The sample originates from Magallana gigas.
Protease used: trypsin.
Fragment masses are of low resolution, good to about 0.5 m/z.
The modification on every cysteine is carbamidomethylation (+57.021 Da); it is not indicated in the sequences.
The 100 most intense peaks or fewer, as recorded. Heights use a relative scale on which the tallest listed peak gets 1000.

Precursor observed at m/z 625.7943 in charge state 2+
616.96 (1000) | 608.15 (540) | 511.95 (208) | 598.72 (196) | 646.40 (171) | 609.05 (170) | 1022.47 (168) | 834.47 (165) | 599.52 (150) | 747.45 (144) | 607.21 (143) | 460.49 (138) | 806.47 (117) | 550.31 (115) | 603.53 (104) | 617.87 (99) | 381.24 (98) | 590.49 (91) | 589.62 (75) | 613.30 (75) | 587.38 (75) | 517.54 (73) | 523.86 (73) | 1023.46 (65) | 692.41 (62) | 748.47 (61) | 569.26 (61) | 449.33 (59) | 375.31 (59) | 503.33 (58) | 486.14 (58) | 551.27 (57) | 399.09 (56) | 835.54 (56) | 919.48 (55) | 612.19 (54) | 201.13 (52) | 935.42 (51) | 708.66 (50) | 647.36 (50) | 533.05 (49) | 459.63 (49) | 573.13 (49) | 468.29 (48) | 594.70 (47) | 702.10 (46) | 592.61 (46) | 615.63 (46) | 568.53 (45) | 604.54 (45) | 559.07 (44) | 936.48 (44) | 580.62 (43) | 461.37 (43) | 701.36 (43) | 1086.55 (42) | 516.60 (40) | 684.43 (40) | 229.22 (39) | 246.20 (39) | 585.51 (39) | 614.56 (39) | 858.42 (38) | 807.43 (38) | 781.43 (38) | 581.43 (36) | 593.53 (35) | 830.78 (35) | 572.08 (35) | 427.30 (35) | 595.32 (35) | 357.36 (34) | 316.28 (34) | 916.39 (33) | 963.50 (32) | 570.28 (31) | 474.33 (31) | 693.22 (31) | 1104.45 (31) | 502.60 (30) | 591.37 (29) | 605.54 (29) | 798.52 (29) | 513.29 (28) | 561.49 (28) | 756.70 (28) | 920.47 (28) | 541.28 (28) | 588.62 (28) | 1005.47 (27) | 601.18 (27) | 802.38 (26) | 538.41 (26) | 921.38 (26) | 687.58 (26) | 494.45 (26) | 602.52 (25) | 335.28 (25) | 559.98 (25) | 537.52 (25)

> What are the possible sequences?
DLSENAATNTSK
Match confidence: 0.99

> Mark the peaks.
616.96: prec-18(2+)
511.95: y10(2+)
1022.47: y10
806.47: y8
550.31: y5
613.30: b6-17
1023.46: y10 13C
692.41: y7
449.33: y4
201.13: a2
935.42: y9
701.36: b7
1086.55: b11-18
229.22: b2
807.43: y8 13C
427.30: b4-18
316.28: b3
916.39: b9
693.22: y7 13C
1104.45: b11
541.28: b5-18
802.38: b8
335.28: y3